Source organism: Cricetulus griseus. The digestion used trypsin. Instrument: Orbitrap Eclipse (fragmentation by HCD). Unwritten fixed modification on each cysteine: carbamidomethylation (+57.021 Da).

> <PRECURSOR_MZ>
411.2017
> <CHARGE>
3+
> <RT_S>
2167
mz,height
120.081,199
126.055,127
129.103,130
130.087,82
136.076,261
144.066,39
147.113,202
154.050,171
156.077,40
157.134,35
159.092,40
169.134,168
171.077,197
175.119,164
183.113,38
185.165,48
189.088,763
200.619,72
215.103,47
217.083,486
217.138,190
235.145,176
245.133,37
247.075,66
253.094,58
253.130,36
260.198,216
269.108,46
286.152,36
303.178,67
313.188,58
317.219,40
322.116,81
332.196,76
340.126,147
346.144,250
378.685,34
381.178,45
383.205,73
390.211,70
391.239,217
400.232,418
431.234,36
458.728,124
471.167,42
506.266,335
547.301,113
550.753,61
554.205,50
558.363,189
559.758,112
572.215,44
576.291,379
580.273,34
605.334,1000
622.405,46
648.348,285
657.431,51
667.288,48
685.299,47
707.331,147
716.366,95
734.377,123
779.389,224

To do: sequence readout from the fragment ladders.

Given a precursor m/z of 411.2017 and a charge of 3+, the neutral mass equals 1230.583 Da.

For the y series, read from the C-terminus and start from water plus a proton (19.018):
y1 175.119: +156.101 = R
y2 303.178: +128.059 = Q
y3 400.232: +97.054 = P
y4 547.301: +147.069 = F
y5 648.348: +101.047 = T
y6 779.389: +131.041 = M
Step from the last y ion to MH+: 452.20 = a gap, not read here

So far the sequence reads <452.20>MTFPQR, with masses in place of the unread parts.

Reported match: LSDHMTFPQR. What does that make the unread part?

452.20 Da is LSDH, whose residues add up to 452.202.
Total: 1230.582 Da calculated, 1230.583 Da from the precursor.

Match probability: 0.99
Marked peaks:
400.232	y3
648.348	y5
779.389	y6
120.081	imm F
175.119	y1
340.126	int(SDH)
458.728	y7++
547.301	y4
559.758	y9++
322.116	int(SDH-H2O)
383.205	y3-NH3
200.619	y3++
303.178	y2
550.753	y9-H2O++
667.288	b6-H2O
685.299	b6
471.167	int(SDHM)
183.113	b2-H2O
286.152	y2-NH3
Another precursor seems to contribute: SEVDMLK, charge 2, m/z 411.21; its peaks: y1 147.113, b2 217.083, y2 260.198, y3 391.239, y4 506.266, y5 605.334, y6 734.377